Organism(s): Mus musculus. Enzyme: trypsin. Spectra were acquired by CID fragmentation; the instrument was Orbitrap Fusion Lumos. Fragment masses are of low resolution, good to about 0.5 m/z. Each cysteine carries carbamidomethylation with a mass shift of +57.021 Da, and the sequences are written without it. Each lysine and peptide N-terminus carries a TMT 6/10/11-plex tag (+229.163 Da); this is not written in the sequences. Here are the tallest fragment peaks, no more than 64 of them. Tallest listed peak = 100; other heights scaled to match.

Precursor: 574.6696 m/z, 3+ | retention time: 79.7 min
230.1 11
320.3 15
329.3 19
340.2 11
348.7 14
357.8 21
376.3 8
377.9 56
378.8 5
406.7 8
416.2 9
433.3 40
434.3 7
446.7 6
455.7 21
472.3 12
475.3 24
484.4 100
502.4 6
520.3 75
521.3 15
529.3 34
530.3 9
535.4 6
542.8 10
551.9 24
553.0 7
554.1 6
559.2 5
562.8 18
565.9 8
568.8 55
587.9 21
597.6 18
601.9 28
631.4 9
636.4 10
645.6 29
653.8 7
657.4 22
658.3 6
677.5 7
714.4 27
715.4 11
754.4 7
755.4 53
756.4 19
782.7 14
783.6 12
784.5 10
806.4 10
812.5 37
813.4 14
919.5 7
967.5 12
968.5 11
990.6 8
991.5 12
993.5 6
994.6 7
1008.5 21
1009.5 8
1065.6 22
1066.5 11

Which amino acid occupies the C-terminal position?
Lysine, symbol K.

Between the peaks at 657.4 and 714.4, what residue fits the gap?
The spacing of 57.0 matches glycine (G), whose residue mass is 57.0.

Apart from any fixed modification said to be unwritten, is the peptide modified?
No reportable modification.

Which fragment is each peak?
y4^2+ = 329.3, y5^2+ = 357.8, y1 = 376.3, b6^2+ = 406.7, b2 = 416.2, y2 = 433.3, y2 isotope = 434.3, y7^2+ or b7^2+ = 455.7, y8^2+ = 484.4, y3-H2O = 502.4, y3 = 520.3, y3 isotope = 521.3, b3 = 529.3, b3 isotope = 530.3, parent-H2O^3+ = 568.8, y10^2+ = 597.6, b10^2+ = 601.9, b11-H2O^2+ = 636.4, b11^2+ = 645.6, y11^2+ = 653.8, y4 = 657.4, y4 isotope = 658.3, y5 = 714.4, y5 isotope = 715.4, b5 = 755.4, b5 isotope = 756.4, b6 = 812.5, y8 = 967.5, b8-H2O = 990.6, b8 = 1008.5, b8 isotope = 1009.5, b9 = 1065.6, b9 isotope = 1066.5

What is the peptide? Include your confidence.
SVLPEGPVGHSGK
Confidence: very strong, 99%

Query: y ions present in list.
y1, y2, y3, y4, y5, y8, y10 and y11.

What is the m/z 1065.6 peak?
The peak at m/z 1065.6 is b9: the first 9 residues (SVLPEGPVG), charge 1+.

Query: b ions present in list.
b2, b3, b5, b6, b8, b9, b10 and b11.

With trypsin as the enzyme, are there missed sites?
None were missed.